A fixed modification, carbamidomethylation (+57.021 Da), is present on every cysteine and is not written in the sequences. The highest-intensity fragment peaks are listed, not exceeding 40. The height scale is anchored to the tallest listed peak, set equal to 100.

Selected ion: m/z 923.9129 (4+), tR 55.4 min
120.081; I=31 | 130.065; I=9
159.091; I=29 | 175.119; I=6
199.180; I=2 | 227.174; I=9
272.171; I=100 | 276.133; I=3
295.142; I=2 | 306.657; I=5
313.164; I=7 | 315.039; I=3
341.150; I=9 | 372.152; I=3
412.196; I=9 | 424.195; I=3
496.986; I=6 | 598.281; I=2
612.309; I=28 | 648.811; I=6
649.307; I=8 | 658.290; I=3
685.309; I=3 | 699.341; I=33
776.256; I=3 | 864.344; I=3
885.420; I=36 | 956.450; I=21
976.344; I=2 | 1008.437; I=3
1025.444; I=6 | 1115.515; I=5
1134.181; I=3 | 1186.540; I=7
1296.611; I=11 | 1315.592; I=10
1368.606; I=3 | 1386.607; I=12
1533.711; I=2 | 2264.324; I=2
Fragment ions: 120.081 is Imm-F, 159.091 is Imm-W, 175.119 is y1, 199.180 is a2, 227.174 is b2, 272.171 is y2, 276.133 is int(FQ), 295.142 is int(FF), 306.657 is y5^2, 372.152 is int(QDQ), 412.196 is int(PGWA), 612.309 is y5, 648.811 is y11^2, 649.307 is y11^2 isotope, 685.309 is int(PGWAWS), 699.341 is y6, 885.420 is y7, 956.450 is y8, 1115.515 is b10, 1186.540 is b11, 1296.611 is y11, 1315.592 is b12, 1368.606 is b13-18, 1386.607 is b13, 1533.711 is b14
Putative peptide: LLLTDGEEEDAEAFFQDQSEEPGWAWSPQDPR
Conf.: 0.90
Calculated mass: 3691.6227 Da; Precursor error: -0.1 ppm; Bonds covered: 13 of 31

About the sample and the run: The sample was obtained from Homo sapiens. For these spectra the fragmentation method was HCD.